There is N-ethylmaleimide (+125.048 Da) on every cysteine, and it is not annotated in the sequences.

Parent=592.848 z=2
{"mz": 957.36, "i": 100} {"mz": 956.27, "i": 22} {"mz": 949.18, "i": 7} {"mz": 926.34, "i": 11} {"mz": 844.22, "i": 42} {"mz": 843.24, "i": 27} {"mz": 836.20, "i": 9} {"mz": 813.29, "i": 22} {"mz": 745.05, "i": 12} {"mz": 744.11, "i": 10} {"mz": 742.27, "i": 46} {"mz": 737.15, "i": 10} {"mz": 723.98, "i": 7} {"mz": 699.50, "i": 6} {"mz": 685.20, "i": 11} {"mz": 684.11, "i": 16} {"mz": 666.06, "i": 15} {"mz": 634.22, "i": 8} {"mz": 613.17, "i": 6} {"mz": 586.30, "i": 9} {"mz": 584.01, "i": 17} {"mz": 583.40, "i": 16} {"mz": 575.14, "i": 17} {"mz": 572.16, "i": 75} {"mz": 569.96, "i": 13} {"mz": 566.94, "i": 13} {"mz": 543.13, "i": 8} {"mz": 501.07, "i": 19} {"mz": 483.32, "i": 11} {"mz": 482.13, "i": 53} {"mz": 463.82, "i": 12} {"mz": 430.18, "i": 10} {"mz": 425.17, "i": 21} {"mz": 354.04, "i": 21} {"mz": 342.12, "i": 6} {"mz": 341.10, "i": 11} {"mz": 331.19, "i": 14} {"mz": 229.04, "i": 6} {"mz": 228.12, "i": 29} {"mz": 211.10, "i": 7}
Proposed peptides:
1) EELAGLAAVLAK (near certain, 99%)
Modifications: none
Formula: C53H93N13O17
Monoisotopic mass: 1183.6812 Da
Share of listed intensity explained: 46%
Backbone bonds with an ion: 7 of 11
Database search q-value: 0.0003
Measured neutral mass: 1183.681 Da
Assigned peaks: 354.04 b3-18 | 430.18 y4 | 463.82 y10^2 | 482.13 b5-18 | 483.32 b5-18 13C | 501.07 y5 | 572.16 y6 | 613.17 b6 | 666.06 b7-18 | 684.11 b7 | 685.20 y7 | 737.15 b8-18 | 742.27 y8 | 813.29 y9 | 836.20 b9-18 | 926.34 y10 | 949.18 b10-18

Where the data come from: Digest: trypsin. Spectra were acquired by CID fragmentation; the instrument was Orbitrap Fusion Lumos. Expect fragment mass errors of up to 0.5 m/z.